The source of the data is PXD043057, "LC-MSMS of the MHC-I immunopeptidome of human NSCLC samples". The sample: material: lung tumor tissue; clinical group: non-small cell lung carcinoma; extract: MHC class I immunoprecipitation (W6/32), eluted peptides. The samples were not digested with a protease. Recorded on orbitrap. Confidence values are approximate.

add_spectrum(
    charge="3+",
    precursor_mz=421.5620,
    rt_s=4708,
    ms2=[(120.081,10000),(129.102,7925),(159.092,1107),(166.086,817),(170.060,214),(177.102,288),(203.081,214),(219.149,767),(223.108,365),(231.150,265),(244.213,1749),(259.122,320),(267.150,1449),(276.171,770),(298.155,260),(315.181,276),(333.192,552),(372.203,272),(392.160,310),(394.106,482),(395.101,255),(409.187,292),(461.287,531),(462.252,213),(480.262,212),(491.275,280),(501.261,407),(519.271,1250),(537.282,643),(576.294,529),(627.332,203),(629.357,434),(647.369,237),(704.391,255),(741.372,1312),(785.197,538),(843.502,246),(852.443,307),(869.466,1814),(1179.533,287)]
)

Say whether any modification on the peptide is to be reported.
No, nothing to report.

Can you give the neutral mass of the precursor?
The m/z less the proton mass (1.00728), all multiplied by 3, is 1261.664 Da.

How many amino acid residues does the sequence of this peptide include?
Residues: 10.

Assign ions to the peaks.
{"166.086": "y1 +F", "223.108": "y2 +G", "409.187": "y3 +W", "537.282": "y4 +K", "741.372": "y6 +GF", "869.466": "y7 +K", "519.271": "y4-H2O", "852.443": "y7-NH3", "219.149": "a2", "276.171": "internal-FK", "315.181": "internal-KW", "333.192": "internal-FKG", "372.203": "internal-KWG", "461.287": "internal-KGFK", "462.252": "internal-FKW", "480.262": "internal-FFKG", "120.081": "immonium F", "159.092": "immonium W"}

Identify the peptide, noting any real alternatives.
VFFKGFKWGF, 99%

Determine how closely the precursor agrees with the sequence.
-0.5 ppm, based on a calculated m/z of 421.5622.

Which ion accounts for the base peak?
You are looking at immonium F at m/z 120.081, which corresponds to the immonium ion of phenylalanine.